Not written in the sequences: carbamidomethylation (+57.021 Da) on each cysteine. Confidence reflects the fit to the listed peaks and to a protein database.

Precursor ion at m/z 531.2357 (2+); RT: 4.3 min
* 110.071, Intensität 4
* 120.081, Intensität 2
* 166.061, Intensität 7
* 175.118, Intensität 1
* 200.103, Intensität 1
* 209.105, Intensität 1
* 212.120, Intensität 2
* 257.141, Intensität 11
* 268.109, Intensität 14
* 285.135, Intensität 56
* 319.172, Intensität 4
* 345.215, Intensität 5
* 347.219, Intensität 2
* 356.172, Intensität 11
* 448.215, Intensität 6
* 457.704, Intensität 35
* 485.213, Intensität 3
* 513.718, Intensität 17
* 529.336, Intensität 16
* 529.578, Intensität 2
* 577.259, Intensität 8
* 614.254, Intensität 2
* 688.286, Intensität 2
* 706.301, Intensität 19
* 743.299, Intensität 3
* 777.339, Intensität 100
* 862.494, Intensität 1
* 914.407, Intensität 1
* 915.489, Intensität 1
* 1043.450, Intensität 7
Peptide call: FHAEEEGSR
How sure: secure
Other contenders: none
Modified residues: none
Molecular formula: C44H64N14O17
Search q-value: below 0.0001
Observed mass: 1060.457 Da
Stretches of unproven order: G7-S8
Interpreted peaks:
- imm H, 110.071
- imm F, 120.081
- y1, 175.118
- int HA, 209.105
- a2, 257.141
- b2, 285.135
- y3, 319.172
- b3, 356.172
- y4, 448.215
- y8^2, 457.704
- b4, 485.213
- y5, 577.259
- b5, 614.254
- y6-18, 688.286
- y6, 706.301
- b6, 743.299
- y7, 777.339
- y8, 914.407

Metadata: Sample conditions: organism: Schwanniomyces etchellsii; strain: CECT 11406; material: yeast cells. The digest was prepared with trypsin. Spectra from TripleTOF 6600+.